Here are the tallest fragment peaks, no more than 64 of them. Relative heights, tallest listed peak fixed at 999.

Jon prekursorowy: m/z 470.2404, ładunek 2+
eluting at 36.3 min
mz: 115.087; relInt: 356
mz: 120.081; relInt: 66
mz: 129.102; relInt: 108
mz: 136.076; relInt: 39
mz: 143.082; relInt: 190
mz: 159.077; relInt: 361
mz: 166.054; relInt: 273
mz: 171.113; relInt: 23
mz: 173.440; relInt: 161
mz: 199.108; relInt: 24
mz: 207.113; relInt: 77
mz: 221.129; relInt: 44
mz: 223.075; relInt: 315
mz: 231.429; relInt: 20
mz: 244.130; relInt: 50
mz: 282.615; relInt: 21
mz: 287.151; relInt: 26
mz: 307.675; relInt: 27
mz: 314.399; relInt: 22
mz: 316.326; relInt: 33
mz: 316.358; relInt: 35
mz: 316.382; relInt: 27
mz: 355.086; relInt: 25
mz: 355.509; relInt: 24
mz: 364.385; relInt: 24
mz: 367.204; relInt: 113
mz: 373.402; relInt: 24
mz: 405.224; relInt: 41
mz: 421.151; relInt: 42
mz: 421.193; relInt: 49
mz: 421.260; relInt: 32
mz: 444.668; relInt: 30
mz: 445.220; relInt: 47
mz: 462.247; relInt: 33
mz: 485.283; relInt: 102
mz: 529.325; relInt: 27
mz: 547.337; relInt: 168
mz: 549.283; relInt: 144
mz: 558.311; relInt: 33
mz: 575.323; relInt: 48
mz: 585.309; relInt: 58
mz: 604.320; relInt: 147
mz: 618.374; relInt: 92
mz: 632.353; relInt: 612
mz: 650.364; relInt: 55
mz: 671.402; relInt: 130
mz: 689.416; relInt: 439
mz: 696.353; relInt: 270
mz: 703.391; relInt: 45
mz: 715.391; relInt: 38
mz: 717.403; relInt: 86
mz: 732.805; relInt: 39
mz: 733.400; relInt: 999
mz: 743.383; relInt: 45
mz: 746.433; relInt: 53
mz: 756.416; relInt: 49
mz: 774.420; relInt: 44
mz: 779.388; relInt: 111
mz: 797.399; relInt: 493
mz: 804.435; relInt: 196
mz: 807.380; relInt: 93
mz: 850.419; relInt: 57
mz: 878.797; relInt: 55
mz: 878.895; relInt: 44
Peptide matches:
  AATFRGIGM(ox), very strong, 99%
Mods: oxidation on M9
Monoisotopic mass: 938.4644 Da
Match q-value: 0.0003
Source protein: Major facilitator superfamily domain-containing protein 6 (MFSD6, Q6ZSS7)
Protein positions: 600-608
Species: Homo sapiens
Observed mass: 938.466 Da
Matched peaks: 733.40 (y7-CH4SO), 632.35 (y6-CH4SO), 797.40 (y7), 159.08 (y2-CH4SO), 115.09 (a2), 223.08 (y2), 166.05 (y1), 696.35 (y6), 804.44 (y8-CH4SO), 143.08 (b2), 604.32 (b6), 549.28 (y5), 779.39 (y7-H2O), 485.28 (y5-CH4SO), 717.40 (b7), 120.08 (imm F), 850.42 (y8-H2O), 746.43 (a8), 244.13 (b3), 756.42 (b8-H2O), 774.42 (b8), 405.22 (int(TFR)), 462.25 (int(TFRG))

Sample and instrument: The sample analysed here came from Homo sapiens. No protease step here; the peptides were measured undigested. Tandem mass spectra were obtained on Orbitrap Fusion.